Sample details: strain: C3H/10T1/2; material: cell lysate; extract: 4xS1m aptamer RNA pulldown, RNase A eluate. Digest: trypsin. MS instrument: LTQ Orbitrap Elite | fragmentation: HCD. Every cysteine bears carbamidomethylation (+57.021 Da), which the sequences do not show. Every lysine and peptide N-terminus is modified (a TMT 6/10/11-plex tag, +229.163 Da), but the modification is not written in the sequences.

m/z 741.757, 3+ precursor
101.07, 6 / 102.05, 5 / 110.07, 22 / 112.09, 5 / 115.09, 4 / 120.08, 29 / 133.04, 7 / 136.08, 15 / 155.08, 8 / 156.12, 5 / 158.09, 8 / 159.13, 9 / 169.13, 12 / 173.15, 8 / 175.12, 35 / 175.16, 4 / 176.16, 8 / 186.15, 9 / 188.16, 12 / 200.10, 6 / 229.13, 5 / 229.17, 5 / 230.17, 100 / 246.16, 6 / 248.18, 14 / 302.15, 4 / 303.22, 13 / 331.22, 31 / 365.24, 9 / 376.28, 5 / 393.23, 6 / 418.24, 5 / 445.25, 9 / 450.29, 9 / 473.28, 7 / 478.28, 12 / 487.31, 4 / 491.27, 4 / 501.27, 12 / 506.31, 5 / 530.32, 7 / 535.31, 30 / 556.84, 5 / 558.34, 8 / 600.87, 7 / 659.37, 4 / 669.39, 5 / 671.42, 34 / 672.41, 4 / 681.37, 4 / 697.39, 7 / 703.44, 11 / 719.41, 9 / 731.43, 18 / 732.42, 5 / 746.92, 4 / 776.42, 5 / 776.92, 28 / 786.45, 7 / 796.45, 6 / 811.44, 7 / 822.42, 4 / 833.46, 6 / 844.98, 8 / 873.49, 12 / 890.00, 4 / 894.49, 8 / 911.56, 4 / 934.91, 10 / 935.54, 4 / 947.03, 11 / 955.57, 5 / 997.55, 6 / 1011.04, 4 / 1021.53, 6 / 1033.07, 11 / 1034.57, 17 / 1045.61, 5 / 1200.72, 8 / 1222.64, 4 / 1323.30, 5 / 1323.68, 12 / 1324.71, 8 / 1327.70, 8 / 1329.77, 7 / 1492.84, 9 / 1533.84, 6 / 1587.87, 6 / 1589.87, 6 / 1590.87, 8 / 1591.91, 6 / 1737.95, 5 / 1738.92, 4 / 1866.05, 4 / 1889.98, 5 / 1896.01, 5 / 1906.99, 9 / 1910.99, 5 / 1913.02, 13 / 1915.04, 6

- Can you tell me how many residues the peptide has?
  16 residues in total.

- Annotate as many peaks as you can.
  {"230.17": "cleaved tag", "175.12": "y1", "671.42": "y6", "331.22": "b1", "535.31": "b3", "120.08": "immonium F", "776.92": "b10²⁺", "731.43": "b5", "136.08": "immonium Y", "303.22": "a1", "873.49": "y14²⁺", "478.28": "b2", "947.03": "y15²⁺", "445.25": "y4", "1492.84": "y11", "450.29": "a2", "719.41": "b9²⁺", "155.08": "int(GP)", "844.98": "y13²⁺", "558.34": "y5", "158.09": "y1-NH3", "1200.72": "y9", "894.49": "b6", "786.45": "y7", "1329.77": "y10", "530.32": "int(GKD)", "600.87": "y9²⁺", "101.07": "immonium Q", "246.16": "y2", "200.10": "int(AQ)", "833.46": "b11²⁺", "1591.91": "y12", "796.45": "y12²⁺", "102.05": "immonium E", "112.09": "immonium R-NH3", "229.13": "y2-NH3", "746.92": "y11²⁺", "890.00": "b12²⁺", "302.15": "int(FGP)"}

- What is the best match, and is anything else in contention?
  TFGPVYEGKDLIAQAR 0.99